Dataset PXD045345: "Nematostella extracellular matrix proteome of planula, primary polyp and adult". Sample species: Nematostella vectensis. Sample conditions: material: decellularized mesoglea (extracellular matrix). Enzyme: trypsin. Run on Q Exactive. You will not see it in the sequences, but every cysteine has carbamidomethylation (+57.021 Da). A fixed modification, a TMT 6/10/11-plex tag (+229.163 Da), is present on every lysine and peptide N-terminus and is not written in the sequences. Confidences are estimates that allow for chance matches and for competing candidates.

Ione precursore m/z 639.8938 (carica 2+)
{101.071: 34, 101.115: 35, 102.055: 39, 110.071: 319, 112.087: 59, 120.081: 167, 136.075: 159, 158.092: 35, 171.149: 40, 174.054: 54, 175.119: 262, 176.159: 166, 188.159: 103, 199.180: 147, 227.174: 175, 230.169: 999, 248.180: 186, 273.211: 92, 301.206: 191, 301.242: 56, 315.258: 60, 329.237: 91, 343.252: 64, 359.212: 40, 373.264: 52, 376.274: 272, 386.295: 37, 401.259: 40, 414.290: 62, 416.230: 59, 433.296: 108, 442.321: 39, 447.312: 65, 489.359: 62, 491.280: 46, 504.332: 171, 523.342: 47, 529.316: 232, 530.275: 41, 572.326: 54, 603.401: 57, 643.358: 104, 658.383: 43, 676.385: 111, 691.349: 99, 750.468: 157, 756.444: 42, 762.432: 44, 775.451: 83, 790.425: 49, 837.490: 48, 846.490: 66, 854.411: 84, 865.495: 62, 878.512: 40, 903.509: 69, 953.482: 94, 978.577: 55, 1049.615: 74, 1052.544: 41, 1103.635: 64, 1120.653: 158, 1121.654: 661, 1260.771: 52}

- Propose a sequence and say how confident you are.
  * ALDFVAGK (0.99)

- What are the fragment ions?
  immonium F (120.081); cleaved tag (230.169); a1 (273.211); b1 (301.206); y1 (376.274); a2 (386.295); b2 (414.290); y2 (433.296); y3 (504.332); b3 (529.316); y4 (603.401); b4 (676.385); y5 (750.468); b5 (775.451); b6 (846.490); y6 (865.495); b7 (903.509); y7 (978.577)

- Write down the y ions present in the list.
  y1, y2, y3, y4, y5, y6 and y7.

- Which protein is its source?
  Alpha actinin (NEMVEDRAFT_v1g206855, A7S4X0), residues 92 to 99.